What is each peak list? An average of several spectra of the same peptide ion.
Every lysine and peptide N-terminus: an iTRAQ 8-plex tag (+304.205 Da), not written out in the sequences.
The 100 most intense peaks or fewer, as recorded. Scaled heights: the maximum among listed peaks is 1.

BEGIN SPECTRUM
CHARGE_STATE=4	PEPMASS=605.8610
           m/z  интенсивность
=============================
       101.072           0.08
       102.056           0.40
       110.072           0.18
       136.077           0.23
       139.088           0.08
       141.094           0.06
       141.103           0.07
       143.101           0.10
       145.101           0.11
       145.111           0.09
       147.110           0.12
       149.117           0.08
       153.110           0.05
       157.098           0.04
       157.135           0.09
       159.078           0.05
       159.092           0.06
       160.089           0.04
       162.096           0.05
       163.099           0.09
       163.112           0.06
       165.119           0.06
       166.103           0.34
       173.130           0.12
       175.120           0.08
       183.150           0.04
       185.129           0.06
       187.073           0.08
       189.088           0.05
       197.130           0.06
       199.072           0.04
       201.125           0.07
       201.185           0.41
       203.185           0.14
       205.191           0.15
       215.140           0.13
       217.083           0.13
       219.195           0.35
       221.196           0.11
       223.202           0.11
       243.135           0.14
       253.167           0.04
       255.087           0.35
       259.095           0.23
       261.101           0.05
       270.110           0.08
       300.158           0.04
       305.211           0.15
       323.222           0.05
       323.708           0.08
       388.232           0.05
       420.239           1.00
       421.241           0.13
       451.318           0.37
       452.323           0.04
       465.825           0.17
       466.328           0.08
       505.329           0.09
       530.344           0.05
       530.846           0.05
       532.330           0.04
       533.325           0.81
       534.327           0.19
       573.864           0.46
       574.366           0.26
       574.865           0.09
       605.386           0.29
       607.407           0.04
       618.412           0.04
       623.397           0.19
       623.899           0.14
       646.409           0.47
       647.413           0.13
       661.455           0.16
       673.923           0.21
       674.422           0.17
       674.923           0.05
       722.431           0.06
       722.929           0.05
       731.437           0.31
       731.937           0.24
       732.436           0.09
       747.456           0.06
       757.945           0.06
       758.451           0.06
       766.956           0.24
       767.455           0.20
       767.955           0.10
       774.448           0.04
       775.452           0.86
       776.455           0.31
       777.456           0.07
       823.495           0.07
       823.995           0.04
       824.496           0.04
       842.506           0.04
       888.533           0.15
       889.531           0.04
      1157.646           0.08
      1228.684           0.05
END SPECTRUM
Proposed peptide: DILELADTVSELRPIK - almost certain, 99%
Molecular formula: C94[13C]14H186N26[15N]2O33
Monoisotopic mass: 2419.4147 Da
Intensity explained: 67%
Order not fixed by the main ion series: L12-R13, P14-I15
Peak labels: 102.056: E immonium; 157.135: internal-LA-CO; 159.078: internal-AD-CO; 173.130: internal-TV-CO; 185.129: internal-LA; 187.073: internal-AD; 189.088: internal-DT-CO; 199.072: internal-DT-H2O; 201.125: internal-TV; 215.140: internal-LE-CO; 217.083: internal-DT; 243.135: internal-LE; 300.158: internal-LAD; 305.211: tag ion; 420.239: b(1); 421.241: b(1) isotope; 451.318: y(1); 452.323: y(1) isotope; 465.825: y(5)++; 466.328: y(5)++ isotope; 505.329: a(2); 530.344: y(6)++; 530.846: y(6)++ isotope; 533.325: b(2); 534.327: b(2) isotope; 573.864: y(7)++; 574.366: y(7)++ isotope; 574.865: y(7)++ 2nd isotope; 618.412: a(3); 623.397: y(8)++; 623.899: y(8)++ isotope; 646.409: b(3); 647.413: b(3) isotope; 661.455: y(3); 673.923: y(9)++; 674.422: y(9)++ isotope; 674.923: y(9)++ 2nd isotope; 722.431: y(10)-H2O++; 722.929: y(10)-H2O++ isotope; 731.437: y(10)++; 731.937: y(10)++ isotope; 732.436: y(10)++ 2nd isotope; 747.456: a(4); 757.945: y(11)-H2O++; 758.451: y(11)-NH3++; 766.956: y(11)++; 767.455: y(11)++ isotope; 767.955: y(11)++ 2nd isotope; 775.452: b(4); 776.455: b(4) isotope; 777.456: b(4) 2nd isotope; 823.495: y(12)++; 823.995: y(12)++ isotope; 824.496: y(12)++ 2nd isotope; 888.533: b(5); 889.531: b(5) isotope; 1157.646: b(8)-H2O

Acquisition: The biological material was derived from Escherichia coli. How were the ions fragmented? By HCD.